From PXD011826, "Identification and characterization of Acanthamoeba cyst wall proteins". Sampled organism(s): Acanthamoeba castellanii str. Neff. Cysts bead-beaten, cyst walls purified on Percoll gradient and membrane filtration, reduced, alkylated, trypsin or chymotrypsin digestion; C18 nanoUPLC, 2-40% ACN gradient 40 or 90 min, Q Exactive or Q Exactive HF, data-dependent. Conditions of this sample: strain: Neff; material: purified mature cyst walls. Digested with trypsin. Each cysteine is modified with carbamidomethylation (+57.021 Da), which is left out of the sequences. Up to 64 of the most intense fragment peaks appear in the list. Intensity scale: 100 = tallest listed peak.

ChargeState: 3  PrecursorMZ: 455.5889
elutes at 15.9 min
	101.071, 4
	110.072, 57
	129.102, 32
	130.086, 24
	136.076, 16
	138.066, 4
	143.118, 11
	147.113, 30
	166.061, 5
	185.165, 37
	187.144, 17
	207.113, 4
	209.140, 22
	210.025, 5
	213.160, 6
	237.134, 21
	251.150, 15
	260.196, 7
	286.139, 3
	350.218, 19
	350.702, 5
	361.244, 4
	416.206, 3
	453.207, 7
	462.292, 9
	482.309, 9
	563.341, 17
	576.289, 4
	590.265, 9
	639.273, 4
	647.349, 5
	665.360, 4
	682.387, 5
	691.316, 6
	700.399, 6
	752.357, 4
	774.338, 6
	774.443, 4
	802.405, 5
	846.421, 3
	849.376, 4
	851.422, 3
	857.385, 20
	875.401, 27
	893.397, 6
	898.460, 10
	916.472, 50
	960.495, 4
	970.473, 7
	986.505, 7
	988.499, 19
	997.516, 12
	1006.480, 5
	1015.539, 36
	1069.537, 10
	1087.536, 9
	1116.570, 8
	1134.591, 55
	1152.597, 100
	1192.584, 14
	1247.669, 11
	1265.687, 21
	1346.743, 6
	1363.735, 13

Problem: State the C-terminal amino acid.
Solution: That is lysine (K).

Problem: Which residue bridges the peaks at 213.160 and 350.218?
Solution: gap=137.058; residue=histidine (H); residue mass=137.059

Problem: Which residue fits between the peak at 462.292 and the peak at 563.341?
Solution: The gap amounts to 101.049; the matching residue is threonine (T) at residue mass 101.048.

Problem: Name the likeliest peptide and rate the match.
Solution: VLHVSEHTTTIK, probability 99%

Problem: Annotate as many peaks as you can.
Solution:
147.113,y1
260.196,y2
361.244,y3
462.292,y4
563.341,y5
700.399,y6
350.702,y6^2
916.472,y8
1015.539,y9
1152.597,y10
1265.687,y11
213.160,b2
350.218,b3
665.360,b6
129.102,y1-H2O
130.086,y1-NH3
682.387,y6-H2O
898.460,y8-H2O
1134.591,y10-H2O
1247.669,y11-H2O
647.349,b6-H2O
986.505,b9-H2O
185.165,a2
209.140,internal HV-CO
237.134,internal HV
251.150,internal LH
453.207,internal HVSE
110.072,imm H

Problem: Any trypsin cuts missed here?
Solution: Missed cleavages: none.